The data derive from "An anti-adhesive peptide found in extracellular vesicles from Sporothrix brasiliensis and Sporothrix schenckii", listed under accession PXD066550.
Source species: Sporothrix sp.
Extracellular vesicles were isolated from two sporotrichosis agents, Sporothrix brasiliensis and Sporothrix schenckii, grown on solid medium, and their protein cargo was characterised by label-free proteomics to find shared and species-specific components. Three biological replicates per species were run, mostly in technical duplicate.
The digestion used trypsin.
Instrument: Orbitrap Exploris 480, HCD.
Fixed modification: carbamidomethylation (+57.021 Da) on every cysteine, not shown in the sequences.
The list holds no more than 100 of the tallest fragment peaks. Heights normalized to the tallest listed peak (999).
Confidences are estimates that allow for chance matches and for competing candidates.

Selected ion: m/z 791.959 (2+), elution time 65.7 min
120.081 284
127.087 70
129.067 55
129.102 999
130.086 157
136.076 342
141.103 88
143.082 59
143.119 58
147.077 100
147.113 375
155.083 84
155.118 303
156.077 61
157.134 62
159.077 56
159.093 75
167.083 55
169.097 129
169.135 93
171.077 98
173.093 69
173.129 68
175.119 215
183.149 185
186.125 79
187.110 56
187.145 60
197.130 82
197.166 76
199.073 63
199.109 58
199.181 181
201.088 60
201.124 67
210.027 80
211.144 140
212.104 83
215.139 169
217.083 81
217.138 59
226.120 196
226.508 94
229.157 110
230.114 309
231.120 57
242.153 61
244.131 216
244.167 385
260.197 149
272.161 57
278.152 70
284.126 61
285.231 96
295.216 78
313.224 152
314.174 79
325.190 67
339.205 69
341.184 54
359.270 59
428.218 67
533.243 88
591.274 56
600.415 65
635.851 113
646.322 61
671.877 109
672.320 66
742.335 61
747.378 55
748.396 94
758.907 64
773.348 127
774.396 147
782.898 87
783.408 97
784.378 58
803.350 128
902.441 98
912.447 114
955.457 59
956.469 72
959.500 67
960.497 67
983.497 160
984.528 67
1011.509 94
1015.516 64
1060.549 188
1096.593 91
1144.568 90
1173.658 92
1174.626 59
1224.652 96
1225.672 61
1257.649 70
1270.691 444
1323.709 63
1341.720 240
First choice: KIAPLTDEDIQVLK
Est. probability: 99%
PTMs: none; Molecular formula: C71H123N17O23; Calculated monoisotopic mass: 1581.8978 Da; Matched intensity: 32%; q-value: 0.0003; Measured neutral mass: 1581.903 Da; Order not shown by the fragments: K1-I2, D7-D9
Interpreted peaks:
129.10,y1-18
130.09,y1-17
147.11,y1
260.20,y2
285.23,a3
295.22,b3-18
313.22,b3
359.27,y3
600.42,y5
635.85,y11^2
959.50,y8
960.50,y8+i
983.50,b9
1060.55,y9
1096.59,b10
1173.66,y10
1224.65,b11
1270.69,y11
1323.71,b12
1341.72,y12